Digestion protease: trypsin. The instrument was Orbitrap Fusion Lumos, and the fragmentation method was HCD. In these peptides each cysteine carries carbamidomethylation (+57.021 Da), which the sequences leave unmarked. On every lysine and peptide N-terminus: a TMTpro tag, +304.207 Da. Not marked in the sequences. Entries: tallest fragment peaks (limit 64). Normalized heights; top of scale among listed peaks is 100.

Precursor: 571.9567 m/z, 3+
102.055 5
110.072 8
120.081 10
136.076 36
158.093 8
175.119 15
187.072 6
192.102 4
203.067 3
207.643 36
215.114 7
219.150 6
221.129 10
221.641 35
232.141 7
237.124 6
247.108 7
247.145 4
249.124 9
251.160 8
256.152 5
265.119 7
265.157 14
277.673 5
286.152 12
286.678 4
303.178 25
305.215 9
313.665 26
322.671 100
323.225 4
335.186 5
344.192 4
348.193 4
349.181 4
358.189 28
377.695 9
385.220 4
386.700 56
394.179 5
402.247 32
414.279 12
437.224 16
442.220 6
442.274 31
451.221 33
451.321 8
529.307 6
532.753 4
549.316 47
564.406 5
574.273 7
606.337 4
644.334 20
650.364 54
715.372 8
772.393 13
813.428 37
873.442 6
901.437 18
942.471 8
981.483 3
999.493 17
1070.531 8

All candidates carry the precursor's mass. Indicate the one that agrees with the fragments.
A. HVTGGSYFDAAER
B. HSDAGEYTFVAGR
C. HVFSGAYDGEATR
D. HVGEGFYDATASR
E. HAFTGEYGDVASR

Candidate B. b and y ions with a match: 3 for A, 23 for B, 3 for C, 3 for D and 3 for E.

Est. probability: 99%
What each peak is:
102.055	E immonium
110.072	H immonium
120.081	F immonium
136.076	Y immonium
158.093	y1-NH3
175.119	y1
187.072	internal-DA
203.067	internal-SD
215.114	y2-NH3
219.150	internal-FV-CO
221.129	internal-TF-CO
221.641	b1²⁺
232.141	y2
237.124	internal-YT-CO
247.108	internal-YT-H2O
247.145	internal-FV
249.124	internal-TF
256.152	b2-H2O²⁺
265.119	internal-YT
265.157	b2²⁺
286.152	y3-NH3
303.178	y3
305.215	cleaved tag
313.665	b3-H2O²⁺
322.671	b3²⁺
348.193	internal-TFV
349.181	b4-H2O²⁺
358.189	b4²⁺
377.695	b5-H2O²⁺
385.220	y4-NH3
386.700	b5²⁺
402.247	y4
414.279	a1
442.220	b6-H2O²⁺
442.274	b1
451.221	b6²⁺
529.307	b2
532.753	b7²⁺
549.316	y5
574.273	b8-H2O²⁺
644.334	b3
650.364	y6
715.372	b4
772.393	b5
813.428	y7
873.442	a6
901.437	b6
942.471	y8
981.483	y9-H2O
999.493	y9
1070.531	y10